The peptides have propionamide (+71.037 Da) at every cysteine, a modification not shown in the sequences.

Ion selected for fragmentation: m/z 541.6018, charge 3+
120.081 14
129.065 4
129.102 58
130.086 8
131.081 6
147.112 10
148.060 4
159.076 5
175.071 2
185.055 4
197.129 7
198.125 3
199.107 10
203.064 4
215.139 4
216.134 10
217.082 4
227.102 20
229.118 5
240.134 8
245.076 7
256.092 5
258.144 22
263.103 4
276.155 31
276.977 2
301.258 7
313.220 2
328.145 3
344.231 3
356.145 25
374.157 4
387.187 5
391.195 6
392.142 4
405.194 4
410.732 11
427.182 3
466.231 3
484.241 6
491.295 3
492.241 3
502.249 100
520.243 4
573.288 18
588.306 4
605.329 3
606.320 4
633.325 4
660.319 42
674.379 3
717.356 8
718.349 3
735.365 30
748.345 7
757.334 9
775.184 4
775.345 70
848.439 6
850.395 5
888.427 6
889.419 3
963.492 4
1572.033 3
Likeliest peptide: SKKFDEIDSAPEEK
Reliability: high, 99%
Alternative assignments: none found
Theoretical neutral mass: 1621.7835 Da
Mass error: +0.0 ppm
Share of listed intensity explained: 85%
Bond coverage: 12 of 13
Labelled peaks: 147.112 [y1], 276.155 [y2], 405.194 [y3], 502.249 [y4], 573.288 [y5], 660.319 [y6], 775.345 [y7], 888.427 [y8], 216.134 [b2], 344.231 [b3], 491.295 [b4], 606.320 [b5], 735.365 [b6], 848.439 [b7], 129.102 [y1-H2O], 130.086 [y1-NH3], 258.144 [y2-H2O], 387.187 [y3-H2O], 484.241 [y4-H2O], 757.334 [y7-H2O], 198.125 [b2-H2O], 199.107 [b2-NH3], 588.306 [b5-H2O], 717.356 [b6-H2O], 718.349 [b6-NH3], 131.081 [internal SA-CO], 159.076 [internal SA], 175.071 [internal DS-CO], 185.055 [internal DS-H2O], 203.064 [internal DS], 217.082 [internal DE-CO], 227.102 [internal PE], 229.118 [internal ID], 245.076 [internal DE], 263.103 [internal FD], 356.145 [internal PEE], 391.195 [internal KFD], 392.142 [internal FDE], 427.182 [internal APEE], 120.081 [immonium F]

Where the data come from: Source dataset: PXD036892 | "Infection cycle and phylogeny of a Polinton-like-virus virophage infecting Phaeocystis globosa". Protease for the digest: trypsin. Precursor fragmentation: HCD.